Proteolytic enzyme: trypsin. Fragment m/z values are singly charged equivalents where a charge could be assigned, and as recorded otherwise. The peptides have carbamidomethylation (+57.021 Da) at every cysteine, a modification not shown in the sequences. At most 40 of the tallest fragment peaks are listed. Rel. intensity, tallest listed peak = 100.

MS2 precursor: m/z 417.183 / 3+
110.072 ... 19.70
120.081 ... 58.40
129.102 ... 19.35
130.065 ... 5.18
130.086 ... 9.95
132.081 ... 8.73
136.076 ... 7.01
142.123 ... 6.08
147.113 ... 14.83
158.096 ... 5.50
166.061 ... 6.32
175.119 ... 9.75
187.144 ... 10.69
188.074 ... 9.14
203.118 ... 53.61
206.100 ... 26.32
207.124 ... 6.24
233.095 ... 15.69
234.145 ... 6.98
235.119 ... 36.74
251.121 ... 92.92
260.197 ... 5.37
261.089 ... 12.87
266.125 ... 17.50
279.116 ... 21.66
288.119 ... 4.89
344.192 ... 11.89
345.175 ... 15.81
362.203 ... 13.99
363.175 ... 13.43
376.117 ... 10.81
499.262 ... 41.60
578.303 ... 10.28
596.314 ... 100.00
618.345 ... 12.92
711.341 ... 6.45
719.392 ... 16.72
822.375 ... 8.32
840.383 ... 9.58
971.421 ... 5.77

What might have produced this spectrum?
MFMEDPHQSK
Confidence: very strong

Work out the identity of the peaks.
110.072 imm(H), 120.081 imm(F), 129.102 y1-H2O+, 130.086 y1-NH3+, 147.113 y1+, 207.124 int(PH-CO), 233.095 int(ME-CO), 234.145 y2+, 235.119 int(PH), 251.121 a2+, 261.089 int(ME), 266.125 int(HQ), 279.116 b2+, 344.192 y3-H2O+, 345.175 y3-NH3+, 362.203 y3+, 363.175 int(PHQ), 376.117 int(MED), 499.262 y4+, 578.303 y5-H2O+, 596.314 y5+, 711.341 y6+, 822.375 y7-H2O+, 840.383 y7+, 971.421 y8+

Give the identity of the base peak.
m/z 596.314 represents y5+, namely the last 5 residues (PHQSK), charge 1+.

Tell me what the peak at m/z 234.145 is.
The signal at m/z 234.145 corresponds to y2+, namely the last 2 residues (SK), charge 1+.

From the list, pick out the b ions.
b2.